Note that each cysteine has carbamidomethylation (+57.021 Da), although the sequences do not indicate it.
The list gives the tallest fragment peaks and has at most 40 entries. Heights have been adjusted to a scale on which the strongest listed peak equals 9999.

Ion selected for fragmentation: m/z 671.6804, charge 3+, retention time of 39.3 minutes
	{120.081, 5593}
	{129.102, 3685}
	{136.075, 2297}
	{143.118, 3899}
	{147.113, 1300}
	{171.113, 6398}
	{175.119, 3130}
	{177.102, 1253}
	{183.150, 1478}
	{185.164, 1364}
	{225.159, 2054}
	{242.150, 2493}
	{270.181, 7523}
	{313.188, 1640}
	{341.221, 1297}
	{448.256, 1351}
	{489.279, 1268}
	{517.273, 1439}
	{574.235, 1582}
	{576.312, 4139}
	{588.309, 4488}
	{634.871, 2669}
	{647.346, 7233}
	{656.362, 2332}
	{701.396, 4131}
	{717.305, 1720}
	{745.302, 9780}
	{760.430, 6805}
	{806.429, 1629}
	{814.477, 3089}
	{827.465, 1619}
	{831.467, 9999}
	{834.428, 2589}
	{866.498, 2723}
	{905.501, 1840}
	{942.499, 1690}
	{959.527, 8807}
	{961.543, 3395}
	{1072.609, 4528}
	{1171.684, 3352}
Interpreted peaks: y1 175.119 | y4 517.273 | y5 588.309 | y6 701.396 | y7 814.477 | y8 961.543 | y10 1171.684 | y11^2 634.871 | b5 574.235 | b7 745.302 | a7 717.305 | Imm-F 120.081
Top hit: RCAADGNPPLFLLAENVR, probability 0.99
Modifications: only the fixed ones; Formula: C87H141N27O26S; Calculated mass: 2012.0262 Da; Error: -3.4 ppm; Share of listed intensity explained: 32%; Backbone bonds with an ion: 9 of 17; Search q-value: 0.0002; From protein: Low-density lipoprotein receptor-related protein 2 (LRP2, F6ZGI6); Residues: 4052-4069; Taxon: Equus caballus; Residues the ladder does not order: R1-D5, G6-N7, P9-L10, E15-V17

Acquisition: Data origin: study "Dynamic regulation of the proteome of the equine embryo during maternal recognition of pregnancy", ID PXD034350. organism=Equus caballus. Experimental condition: material: embryo (conceptus). The peptides come from proteins digested with trypsin. The measurements used Q Exactive HF as the mass spectrometer and HCD for fragmentation.